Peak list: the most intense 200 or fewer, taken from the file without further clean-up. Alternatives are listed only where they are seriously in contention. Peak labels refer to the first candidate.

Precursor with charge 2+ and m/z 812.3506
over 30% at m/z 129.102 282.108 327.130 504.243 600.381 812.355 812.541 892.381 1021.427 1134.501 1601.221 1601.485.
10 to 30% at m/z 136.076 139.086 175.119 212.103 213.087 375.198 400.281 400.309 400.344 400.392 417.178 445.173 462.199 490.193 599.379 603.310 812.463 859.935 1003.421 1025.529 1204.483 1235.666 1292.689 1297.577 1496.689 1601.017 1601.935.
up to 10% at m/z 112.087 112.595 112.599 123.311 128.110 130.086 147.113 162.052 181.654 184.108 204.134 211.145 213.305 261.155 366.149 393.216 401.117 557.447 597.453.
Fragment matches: y1 +K at 147.11, y2 +G at 204.13, y3 +G at 261.16, y4 +N at 375.20, y5 +E at 504.24, y6 +V at 603.31, y8 +C[Carbamidomethyl]E at 892.38, y9 +E at 1021.43, y10 +L at 1134.50, y11 +Y at 1297.58, b2 +[Carbamidomethyl]-GP at 212.10, b3 +D at 327.13, b4 +Y at 490.19, y1-H2O at 129.10, y1-NH3 at 130.09, y9-H2O at 1003.42, a2 at 184.11, a4 at 462.20, precursor^2+ at 812.36, PD internal at 213.09, Y immonium at 136.08
ID: [Carbamidomethyl]-GPDYLEC[Carbamidomethyl]EVENGGK (confidence 70%)
Neutral mass: 1622.687 Da

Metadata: organism=Schistosoma mansoni. The sample: material: esophageal fragment of adult worm; time: adult, 45 days after mouse infection. Proteins were proteolysed with trypsin. Instrument = Q Exactive HF.